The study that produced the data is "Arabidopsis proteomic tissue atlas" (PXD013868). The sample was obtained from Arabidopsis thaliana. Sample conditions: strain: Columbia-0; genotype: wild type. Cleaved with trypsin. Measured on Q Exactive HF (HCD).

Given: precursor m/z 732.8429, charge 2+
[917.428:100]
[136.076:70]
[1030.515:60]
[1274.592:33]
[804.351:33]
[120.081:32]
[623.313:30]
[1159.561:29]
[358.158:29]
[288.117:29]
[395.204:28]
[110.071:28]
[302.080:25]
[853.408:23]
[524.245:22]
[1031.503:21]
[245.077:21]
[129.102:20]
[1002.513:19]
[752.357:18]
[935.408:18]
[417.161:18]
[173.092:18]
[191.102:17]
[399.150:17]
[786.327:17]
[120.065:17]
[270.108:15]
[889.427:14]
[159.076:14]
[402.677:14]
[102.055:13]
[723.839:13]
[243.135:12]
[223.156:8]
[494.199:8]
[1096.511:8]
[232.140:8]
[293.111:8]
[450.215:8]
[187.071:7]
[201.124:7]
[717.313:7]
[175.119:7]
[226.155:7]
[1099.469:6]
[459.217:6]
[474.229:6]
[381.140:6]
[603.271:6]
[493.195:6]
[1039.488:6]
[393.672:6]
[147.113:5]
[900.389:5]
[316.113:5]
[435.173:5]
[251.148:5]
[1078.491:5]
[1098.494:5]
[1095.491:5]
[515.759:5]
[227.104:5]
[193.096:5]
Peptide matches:
#1 RWMENSLIEDAT [0.99]
Modifications: none
Precursor error: -0.2 ppm
Share of listed intensity explained: 51%
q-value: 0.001
Neutral mass: 1463.671 Da
Termini: one end was not made by the enzyme
Order not fixed by the main ion series: R1-M3
Marked peaks: 120.065: y1+, 191.102: y2+, 435.173: y4+, 474.229: b3+, 603.271: b4+, 717.313: b5+, 804.351: b6+, 402.677: b6++, 917.428: b7+, 459.217: b7++, 1030.515: b8+, 515.759: b8++, 1159.561: b9+, 1274.592: b10+, 102.055: y1-H2O+, 173.092: y2-H2O+, 288.117: y3-H2O+, 417.161: y4-H2O+, 786.327: b6-H2O+, 393.672: b6-H2O++, 450.215: b7-H2O++, 1002.513: a8+, 723.839: prec-H2O++, 159.076: internal-DA-CO, 187.071: internal-DA, 201.124: internal-SL, 243.135: internal-IE, 245.077: internal-ED, 316.113: internal-EDA